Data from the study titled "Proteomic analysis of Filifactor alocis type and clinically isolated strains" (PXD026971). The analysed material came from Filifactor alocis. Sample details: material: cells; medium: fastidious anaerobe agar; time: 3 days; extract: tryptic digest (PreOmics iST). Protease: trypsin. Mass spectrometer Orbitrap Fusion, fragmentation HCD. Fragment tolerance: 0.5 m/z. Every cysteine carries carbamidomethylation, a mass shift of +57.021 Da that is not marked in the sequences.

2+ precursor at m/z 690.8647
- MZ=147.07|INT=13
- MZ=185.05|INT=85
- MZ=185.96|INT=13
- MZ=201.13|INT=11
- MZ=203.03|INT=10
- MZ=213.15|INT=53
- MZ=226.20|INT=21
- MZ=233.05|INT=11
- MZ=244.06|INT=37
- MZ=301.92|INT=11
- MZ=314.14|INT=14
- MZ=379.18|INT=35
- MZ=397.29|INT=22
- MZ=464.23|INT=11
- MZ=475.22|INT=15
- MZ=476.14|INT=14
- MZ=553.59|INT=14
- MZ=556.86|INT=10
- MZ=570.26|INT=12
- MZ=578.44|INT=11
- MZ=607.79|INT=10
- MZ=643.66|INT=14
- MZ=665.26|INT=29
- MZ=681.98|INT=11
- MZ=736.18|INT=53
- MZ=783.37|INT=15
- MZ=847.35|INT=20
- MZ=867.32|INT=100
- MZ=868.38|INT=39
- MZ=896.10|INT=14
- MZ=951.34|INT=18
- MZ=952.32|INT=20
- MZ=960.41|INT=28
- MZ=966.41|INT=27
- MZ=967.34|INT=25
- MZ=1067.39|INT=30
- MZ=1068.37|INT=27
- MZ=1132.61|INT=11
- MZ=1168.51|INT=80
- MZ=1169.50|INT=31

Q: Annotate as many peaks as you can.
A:
m/z 147.07: y1
m/z 244.06: y2
m/z 464.23: y4
m/z 665.26: y6
m/z 736.18: y7
m/z 867.32: y8
m/z 966.41: y9
m/z 1067.39: y10
m/z 1168.51: y11
m/z 213.15: b2
m/z 314.14: b3
m/z 397.29: b4-H2O
m/z 185.05: a2
m/z 681.98: p-H2O 2+
m/z 868.38: y8 13C
m/z 1169.50: y11 13C

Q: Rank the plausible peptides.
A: VITTVMASNGYPK (near certain)